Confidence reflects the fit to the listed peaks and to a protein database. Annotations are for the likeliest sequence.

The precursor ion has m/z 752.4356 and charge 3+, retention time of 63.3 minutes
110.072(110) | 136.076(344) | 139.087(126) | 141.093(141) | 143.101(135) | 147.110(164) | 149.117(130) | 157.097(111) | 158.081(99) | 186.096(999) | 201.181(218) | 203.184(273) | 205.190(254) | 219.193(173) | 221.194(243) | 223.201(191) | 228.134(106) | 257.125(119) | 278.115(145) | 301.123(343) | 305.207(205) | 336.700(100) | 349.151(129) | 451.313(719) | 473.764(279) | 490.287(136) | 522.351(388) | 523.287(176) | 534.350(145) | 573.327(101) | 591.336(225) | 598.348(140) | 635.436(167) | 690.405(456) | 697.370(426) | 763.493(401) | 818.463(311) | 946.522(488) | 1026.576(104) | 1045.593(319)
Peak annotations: 451.31 is y1 +K(+304.21) | 522.35 is y2 +A | 635.44 is y3 +L | 763.49 is y5 +GA | 490.29 is b2 +(+304.21)-GQ | 591.34 is b3 +T | 690.41 is b4 +V | 818.46 is b5 +Q | 946.52 is b6 +Q | 1045.59 is b7 +V | 573.33 is b3-H2O | 157.10 is VG internal | 228.13 is VQ internal | 257.13 is QQ internal | 349.15 is YNA internal | 136.08 is immonium Y
Rank 1: (+304.21)-GQTVQQVYNAVGALAK(+304.21) 99%
Mass error: -2.0 ppm
Explained intensity: 46%
Bond coverage: 10 of 15
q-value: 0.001
Residues the ladder does not order: G1-Q2, Y8-V11, G12-A13

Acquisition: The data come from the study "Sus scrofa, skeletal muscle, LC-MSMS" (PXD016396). Sample: Sus scrofa domesticus. Recorded for this sample: run type: fraction series; strain: Duroc x Landrace x Large White crossbred; material: longissimus dorsi skeletal muscle; multiplexed diets: control (1.31% lysine), lysine deficiency (0.83% lysine), lysine rescue, pooled reference; fraction: 12. Proteins were cut into peptides with trypsin. Instrument and fragmentation method: Orbitrap Fusion, HCD.